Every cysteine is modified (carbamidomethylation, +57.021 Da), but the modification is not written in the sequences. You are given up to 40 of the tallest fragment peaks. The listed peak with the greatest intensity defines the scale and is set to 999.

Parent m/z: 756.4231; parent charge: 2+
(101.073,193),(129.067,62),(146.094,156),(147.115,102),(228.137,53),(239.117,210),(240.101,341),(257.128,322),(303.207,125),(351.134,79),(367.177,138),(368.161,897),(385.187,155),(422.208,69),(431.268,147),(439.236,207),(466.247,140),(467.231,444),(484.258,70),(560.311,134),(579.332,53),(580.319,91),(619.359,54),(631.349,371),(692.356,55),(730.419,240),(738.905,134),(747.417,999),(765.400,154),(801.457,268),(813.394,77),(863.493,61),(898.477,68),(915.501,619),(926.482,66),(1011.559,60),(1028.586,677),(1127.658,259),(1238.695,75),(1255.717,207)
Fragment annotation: 147.115 [y1 +K], 303.207 [y3 +GV], 431.268 [y4 +Q], 560.311 [y5 +E], 631.349 [y6 +A], 730.419 [y7 +V], 801.457 [y8 +A], 915.501 [y9 +N], 1028.586 [y10 +L], 1127.658 [y11 +V], 1255.717 [y12 +Q], 257.128 [b2 +QQ], 385.187 [b3 +Q], 484.258 [b4 +V], 898.477 [y9-NH3], 1011.559 [y10-NH3], 1238.695 [y12-NH3], 619.359 [y12-H2O 2+], 239.117 [b2-H2O], 240.101 [b2-NH3], 367.177 [b3-H2O], 368.161 [b3-NH3], 466.247 [b4-H2O], 467.231 [b4-NH3], 579.332 [b5-H2O], 580.319 [b5-NH3], 765.400 [b7-NH3], 101.073 [a1], 747.417 [prec-H2O 2+], 228.137 [int QV]
Best match: QQQVLNAVAEQGVK
Conf.: high, 99%
Formula: C64H110N20O22
Mass error: +14.1 ppm
Explained intensity: 89%
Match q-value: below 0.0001
Order not fixed by the main ion series: G12-V13

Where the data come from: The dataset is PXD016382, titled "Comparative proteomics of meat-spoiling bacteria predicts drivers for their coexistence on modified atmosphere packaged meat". The sample: material: bacterial cells; medium: meat simulation medium; time: exponential growth phase. Proteolysis: trypsin. Fragmentation was carried out by HCD, with Q Exactive HF-X as the instrument.